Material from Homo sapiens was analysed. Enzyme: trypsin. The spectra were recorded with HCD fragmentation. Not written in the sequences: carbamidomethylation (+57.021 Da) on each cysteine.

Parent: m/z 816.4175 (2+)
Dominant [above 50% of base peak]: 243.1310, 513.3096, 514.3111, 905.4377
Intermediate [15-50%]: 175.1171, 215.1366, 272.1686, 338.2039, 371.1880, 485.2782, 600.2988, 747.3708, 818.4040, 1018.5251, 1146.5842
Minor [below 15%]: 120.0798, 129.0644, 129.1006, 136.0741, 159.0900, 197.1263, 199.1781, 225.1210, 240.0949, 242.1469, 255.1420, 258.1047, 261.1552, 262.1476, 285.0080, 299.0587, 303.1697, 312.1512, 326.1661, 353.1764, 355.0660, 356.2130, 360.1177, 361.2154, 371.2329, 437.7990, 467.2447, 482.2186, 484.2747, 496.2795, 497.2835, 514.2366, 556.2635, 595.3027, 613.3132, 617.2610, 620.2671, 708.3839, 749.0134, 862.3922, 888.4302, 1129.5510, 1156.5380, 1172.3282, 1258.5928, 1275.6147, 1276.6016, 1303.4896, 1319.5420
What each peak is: y1 +R at 175.1171, y2 +P at 272.1686, y3 +V at 371.2329, y4 +N at 485.2782, y5 +D at 600.2988, y6 +F at 747.3708, y7 +A at 818.4040, y8 +S at 905.4377, y9 +I at 1018.5251, y10 +Q at 1146.5842, y11 +E at 1275.6147, b2 +EL at 243.1310, b3 +L at 356.2130, b5 +EQ at 613.3132, y2-NH3 at 255.1420, y11-NH3 at 1258.5928, b2-H2O at 225.1210, b3-H2O at 338.2039, b4-H2O at 467.2447, b5-H2O at 595.3027, b6-H2O at 708.3839, a2 at 215.1366, internal-VP at 197.1263, internal-EQ-H2O at 240.0949, internal-QI at 242.1469, internal-EQ at 258.1047, internal-LEQ-H2O at 353.1764, internal-LEQ at 371.1880, internal-LLEQ at 484.2747, immonium F at 120.0798
Peptide call: ELLEQISAFDNVPR picked at isotope +1
Confidence in the match: 90%
Modified residues: none
Calculated monoisotopic mass: 1629.8362 Da
Backbone bonds with an ion: 12 of 13
Protein match: Cell growth-regulating nucleolar protein (LYAR, Q9NX58)
Protein positions: 96-109
Taxon: Homo sapiens
Observed mass: 1630.820 Da (M+1 peak)